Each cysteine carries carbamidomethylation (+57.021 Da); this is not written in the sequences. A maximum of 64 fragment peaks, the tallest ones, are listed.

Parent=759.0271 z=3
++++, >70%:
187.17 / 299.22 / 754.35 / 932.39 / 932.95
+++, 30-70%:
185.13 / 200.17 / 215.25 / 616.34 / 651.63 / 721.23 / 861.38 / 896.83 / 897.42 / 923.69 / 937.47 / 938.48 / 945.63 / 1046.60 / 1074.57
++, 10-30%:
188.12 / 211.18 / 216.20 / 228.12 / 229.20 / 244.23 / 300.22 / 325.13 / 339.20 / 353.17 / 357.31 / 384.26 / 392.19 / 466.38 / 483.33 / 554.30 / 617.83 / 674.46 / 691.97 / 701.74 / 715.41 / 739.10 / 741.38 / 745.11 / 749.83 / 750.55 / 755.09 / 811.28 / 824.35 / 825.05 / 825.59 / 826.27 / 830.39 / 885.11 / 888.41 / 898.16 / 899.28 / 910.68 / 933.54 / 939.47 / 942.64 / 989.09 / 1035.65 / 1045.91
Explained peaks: y4 at 392.19, y6 at 616.34, y7 at 715.41, y8 at 830.39, y9 at 945.63, y10 at 1074.57, y12(2+) at 674.46, y13(2+) at 754.35, y15(2+) at 861.38, y16(2+) at 896.83, y17(2+) at 932.39, y18(2+) at 989.09, y19(2+) at 1045.91, b2 at 185.13, b3 at 299.22, b5 at 483.33, b6 at 554.30, b17(2+) at 942.64, y2-H2O at 200.17, b8-H2O at 750.55, a4 at 384.26
Rank 1: LANLAATICSWEDDVSHSSAK
Certainty: 0.99
Could also be: none in contention
Molecular formula: C96H151N27O35S
Monoisotopic mass: 2274.0587 Da
Precursor error: +0.4 ppm
Protein: Anillin (Anln, Q8K298)
Position in protein: 200-220
Taxon: Mus musculus
Measured neutral mass: 2274.059 Da
Order not shown by the fragments: L1-A2, T7-I8, S10-W11, S16-H17, S18-K21

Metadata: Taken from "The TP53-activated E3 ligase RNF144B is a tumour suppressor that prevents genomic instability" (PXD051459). Sample from Mus musculus. The sample: material: oncogene-expressing (E1A, HRas G12V) mouse embryonic fibroblasts; genotype: Rnf144b knockdown (shRNA); medium: DMEM with 10% FBS. Proteins were digested with trypsin. Which instrument and fragmentation? Orbitrap Eclipse and HCD. Expect fragment mass errors of up to 0.5 m/z.